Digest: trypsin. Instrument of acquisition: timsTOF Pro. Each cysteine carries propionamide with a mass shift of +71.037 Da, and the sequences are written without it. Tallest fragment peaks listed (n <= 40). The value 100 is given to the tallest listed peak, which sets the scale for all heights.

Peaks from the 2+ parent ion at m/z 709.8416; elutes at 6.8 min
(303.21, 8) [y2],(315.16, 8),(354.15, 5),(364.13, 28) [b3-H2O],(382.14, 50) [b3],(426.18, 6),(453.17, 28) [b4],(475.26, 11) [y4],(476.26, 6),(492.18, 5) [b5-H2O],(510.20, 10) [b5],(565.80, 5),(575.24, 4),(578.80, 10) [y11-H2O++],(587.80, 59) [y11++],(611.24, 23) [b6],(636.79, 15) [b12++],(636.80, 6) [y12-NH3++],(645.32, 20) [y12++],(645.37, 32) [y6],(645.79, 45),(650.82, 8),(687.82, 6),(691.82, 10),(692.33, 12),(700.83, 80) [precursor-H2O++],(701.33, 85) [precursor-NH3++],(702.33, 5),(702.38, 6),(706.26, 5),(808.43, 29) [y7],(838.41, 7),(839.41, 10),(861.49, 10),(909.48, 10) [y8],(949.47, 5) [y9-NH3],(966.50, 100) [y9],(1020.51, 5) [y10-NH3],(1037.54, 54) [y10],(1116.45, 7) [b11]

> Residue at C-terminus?
Lysine, i.e. K.

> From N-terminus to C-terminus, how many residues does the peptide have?
The peptide has 13 residues.

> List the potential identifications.
EDHAGTYGLGDRK
Posterior probability: 99%
Could also be: none found

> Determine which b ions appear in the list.
b3, b4, b5, b6, b11 and b12.

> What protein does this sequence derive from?
Microtubule-associated protein tau (MAPT, P10636), residues 12 to 24.

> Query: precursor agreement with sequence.
The m/z calculates to 709.8366, so the error is +7.1 ppm.